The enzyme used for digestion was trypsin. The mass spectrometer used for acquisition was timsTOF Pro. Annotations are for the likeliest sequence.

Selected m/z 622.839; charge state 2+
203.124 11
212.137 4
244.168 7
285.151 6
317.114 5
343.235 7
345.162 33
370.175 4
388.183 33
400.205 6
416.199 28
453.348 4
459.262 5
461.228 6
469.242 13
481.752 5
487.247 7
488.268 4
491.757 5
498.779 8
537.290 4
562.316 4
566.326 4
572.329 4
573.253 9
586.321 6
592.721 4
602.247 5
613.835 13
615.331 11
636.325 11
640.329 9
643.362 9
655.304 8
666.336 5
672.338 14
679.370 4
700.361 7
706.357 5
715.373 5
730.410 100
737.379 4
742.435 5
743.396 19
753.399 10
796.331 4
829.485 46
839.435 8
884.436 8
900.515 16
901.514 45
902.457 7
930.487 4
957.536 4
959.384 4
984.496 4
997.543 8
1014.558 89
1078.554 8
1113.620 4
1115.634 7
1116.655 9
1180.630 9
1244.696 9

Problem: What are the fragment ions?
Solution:
244.168 → y2 +PK
343.235 → y3 +V
730.410 → y7
829.485 → y8 +V
900.515 → y9 +A
1014.558 → y10 +N
1113.620 → y11 +V
345.162 → b3 +MVN
416.199 → b4 +A
902.457 → b9
997.543 → y10-17
498.779 → y10-18^2+
884.436 → b9-18
984.496 → b10-17
203.124 → a2
613.835 → prec-18^2+
388.183 → int VSNS

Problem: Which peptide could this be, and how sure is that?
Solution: MVNAVSNSVVPK (99%)

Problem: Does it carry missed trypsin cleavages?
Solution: The peptide contains none.